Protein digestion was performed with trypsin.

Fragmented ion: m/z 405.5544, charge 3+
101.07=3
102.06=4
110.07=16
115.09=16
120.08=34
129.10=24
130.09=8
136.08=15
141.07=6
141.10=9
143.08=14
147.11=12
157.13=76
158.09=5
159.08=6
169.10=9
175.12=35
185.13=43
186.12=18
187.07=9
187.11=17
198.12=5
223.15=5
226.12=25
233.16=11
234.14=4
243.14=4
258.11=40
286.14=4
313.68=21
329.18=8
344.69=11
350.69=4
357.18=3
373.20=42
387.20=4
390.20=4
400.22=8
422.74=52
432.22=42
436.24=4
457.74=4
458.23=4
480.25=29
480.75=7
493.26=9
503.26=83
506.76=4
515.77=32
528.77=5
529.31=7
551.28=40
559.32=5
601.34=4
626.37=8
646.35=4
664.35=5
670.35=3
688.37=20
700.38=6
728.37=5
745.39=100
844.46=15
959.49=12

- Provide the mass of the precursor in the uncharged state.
  1213.641 Da = 3 × (m/z − 1.00728).

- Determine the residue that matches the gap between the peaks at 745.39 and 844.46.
  gap=99.07; residue=valine (V); residue mass=99.07

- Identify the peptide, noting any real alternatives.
    LAADVGK[Carbamidomethyl]AGAER: 90%

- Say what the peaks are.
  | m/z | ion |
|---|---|
| 175.12 | y1 |
| 432.22 | y4 |
| 503.26 | y5 |
| 688.37 | y6 |
| 344.69 | y6++ |
| 745.39 | y7 |
| 373.20 | y7++ |
| 844.46 | y8 |
| 422.74 | y8++ |
| 959.49 | y9 |
| 480.25 | y9++ |
| 515.77 | y10++ |
| 551.28 | y11++ |
| 185.13 | b2 |
| 158.09 | y1-NH3 |
| 728.37 | y7-NH3 |
| 506.76 | y10-H2O++ |
| 157.13 | a2 |
| 115.09 | AA-CO internal |
| 143.08 | AA internal |
| 159.08 | AD-CO internal |
| 187.07 | AD internal |
| 243.14 | GK[Carbamidomethyl] internal |
| 258.11 | AAD internal |
| 286.14 | ADV internal |
| 357.18 | AADV internal |
| 102.06 | Imm-E |

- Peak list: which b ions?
  b2.

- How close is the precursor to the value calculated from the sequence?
  The m/z should be 405.5544 in theory, so the error is -0.1 ppm.

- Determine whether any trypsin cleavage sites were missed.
  No site was missed.

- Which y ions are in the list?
  y1, y4, y5, y6, y7, y8, y9, y10 and y11.